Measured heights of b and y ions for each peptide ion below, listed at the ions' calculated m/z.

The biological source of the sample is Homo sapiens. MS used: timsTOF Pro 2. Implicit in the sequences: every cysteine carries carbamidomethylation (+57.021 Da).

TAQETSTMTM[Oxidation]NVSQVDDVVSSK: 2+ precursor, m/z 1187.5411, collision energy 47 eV
321.177 840 y3
420.245 392 y4
634.341 859 y6
749.368 999 y7
1311.556 840 b12

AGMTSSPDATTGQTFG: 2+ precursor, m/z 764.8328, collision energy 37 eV
324.155 732 y3
361.154 773 b4
448.186 773 b5
452.214 679 y4
509.235 529 y5
535.218 604 b6
610.283 639 y6
632.271 697 b7
711.331 343 y7
782.368 494 y8
818.335 999 b9
919.383 587 b10
994.448 349 y10
1020.430 256 b11
1205.510 447 b13
1269.559 941 y13
1306.558 453 b14

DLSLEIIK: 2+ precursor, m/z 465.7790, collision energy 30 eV
260.197 328 y2
316.150 175 b3
373.281 223 y3
502.324 282 y4
558.277 145 b5
615.408 365 y5
702.440 999 y6
815.524 214 y7

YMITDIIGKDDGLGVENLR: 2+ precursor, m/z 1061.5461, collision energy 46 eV
531.289 779 y4
737.354 999 b6
857.484 710 y8
1087.538 344 y10
1265.608 599 b11
1272.654 551 y12
1385.738 627 y13

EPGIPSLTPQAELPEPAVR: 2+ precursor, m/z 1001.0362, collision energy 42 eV
397.208 999 b4
694.377 746 b7
795.425 404 b8
1206.648 540 y11
1307.695 513 y12

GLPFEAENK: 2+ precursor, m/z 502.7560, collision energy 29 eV
261.156 566 y2
390.198 364 y3
461.235 427 y4
590.278 728 y5
737.346 509 y6
834.399 999 y7

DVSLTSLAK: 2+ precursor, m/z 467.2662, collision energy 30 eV
215.103 381 b2
218.150 391 y2
302.135 304 b3
331.234 311 y3
418.266 164 y4
519.314 498 y5
632.398 269 y6
719.430 999 y7

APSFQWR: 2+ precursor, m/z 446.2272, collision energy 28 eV
403.198 665 b4
489.257 593 y3
636.325 646 y4
723.357 999 y5
820.410 683 y6

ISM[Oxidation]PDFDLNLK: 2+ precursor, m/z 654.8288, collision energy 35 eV
348.159 277 b3
374.240 588 y3
487.324 602 y4
707.307 526 b6
749.419 636 y6
864.446 421 y7
961.499 999 y8
1049.461 965 b9
1108.534 373 y9
1162.545 115 b10

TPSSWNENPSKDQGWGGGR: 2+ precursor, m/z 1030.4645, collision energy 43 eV
346.183 999 y4
532.263 362 y5
559.251 583 b5
673.294 758 b6
717.343 691 y7
832.370 422 y8
1047.497 442 y10
1144.549 557 y11
1228.559 657 b11

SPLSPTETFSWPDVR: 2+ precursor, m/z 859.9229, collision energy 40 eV
274.187 582 y2
298.176 752 b3
385.208 690 b4
482.261 731 b5
486.267 793 y4
583.309 685 b6
672.346 803 y5
712.351 999 b7
759.378 500 y6
813.399 371 b8
906.447 546 y7
960.467 659 b9
1007.495 515 y8
1237.585 484 y10
1334.638 572 y11

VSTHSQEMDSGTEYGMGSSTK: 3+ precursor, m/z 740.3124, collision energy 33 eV
335.193 684 y3
425.214 542 b4
479.246 482 y5
602.761 659 y12²⁺
610.286 832 y6
640.305 619 b6
667.308 619 y7
769.348 563 b7
776.815 999 b14²⁺
830.371 573 y8
900.388 715 b8
959.414 492 y9
1015.415 167 b9
1060.462 157 y10
1117.483 441 y11
1159.468 365 b11

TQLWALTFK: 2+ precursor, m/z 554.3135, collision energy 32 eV
230.114 314 b2
395.229 820 y3
508.313 999 y4
579.350 851 y5
765.429 666 y6
878.513 574 y7